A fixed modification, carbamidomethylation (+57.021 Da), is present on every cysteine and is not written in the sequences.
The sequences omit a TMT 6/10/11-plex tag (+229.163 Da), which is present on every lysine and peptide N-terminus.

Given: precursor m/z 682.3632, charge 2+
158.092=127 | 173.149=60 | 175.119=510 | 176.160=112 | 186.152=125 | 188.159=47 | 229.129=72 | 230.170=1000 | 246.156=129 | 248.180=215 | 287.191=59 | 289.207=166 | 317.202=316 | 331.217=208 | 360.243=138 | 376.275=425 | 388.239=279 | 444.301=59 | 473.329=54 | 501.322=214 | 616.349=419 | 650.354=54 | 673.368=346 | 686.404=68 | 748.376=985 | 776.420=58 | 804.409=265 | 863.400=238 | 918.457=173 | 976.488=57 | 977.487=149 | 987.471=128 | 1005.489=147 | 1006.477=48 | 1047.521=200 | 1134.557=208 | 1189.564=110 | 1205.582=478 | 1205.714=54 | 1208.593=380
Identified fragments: 230.170: tag ion, 748.376: y7, 175.119: y1, 616.349: b4, 673.368: b5, 317.202: b1, 388.239: b2, 804.409: b6, 863.400: y8, 501.322: b3, 1047.521: y10, 918.457: b7, 289.207: a1, 977.487: a8, 1005.489: b8, 360.243: a2, 246.156: y2, 987.471: b8-H2O, 158.092: y1-NH3, 229.129: y2-NH3, 776.420: a6, 976.488: y9, 473.329: a3
Suggested sequence: SAIDGMNSIAR
Estimated confidence: 0.99
Mods: only the fixed ones
Theoretical neutral mass: 1362.7128 Da
Error: -0.7 ppm
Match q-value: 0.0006
Protein's organism: Homo sapiens
Specificity: one end was not made by the enzyme
Residues the ladder does not order: none

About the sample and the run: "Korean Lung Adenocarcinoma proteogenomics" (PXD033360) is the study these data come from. Derived from Homo sapiens. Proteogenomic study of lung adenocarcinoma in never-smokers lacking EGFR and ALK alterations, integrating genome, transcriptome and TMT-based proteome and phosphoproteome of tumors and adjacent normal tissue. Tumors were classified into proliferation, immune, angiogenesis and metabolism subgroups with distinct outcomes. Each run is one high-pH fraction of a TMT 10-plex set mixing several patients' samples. Sample details: material: lung tissue; clinical group: never-smoker lung adenocarcinoma without EGFR or ALK alteration; extract: tryptic peptides, high-pH reversed-phase fraction, global proteome; fraction: 12. The digesting enzyme was trypsin. The fragmentation method was HCD, and the measurements were made on Q Exactive.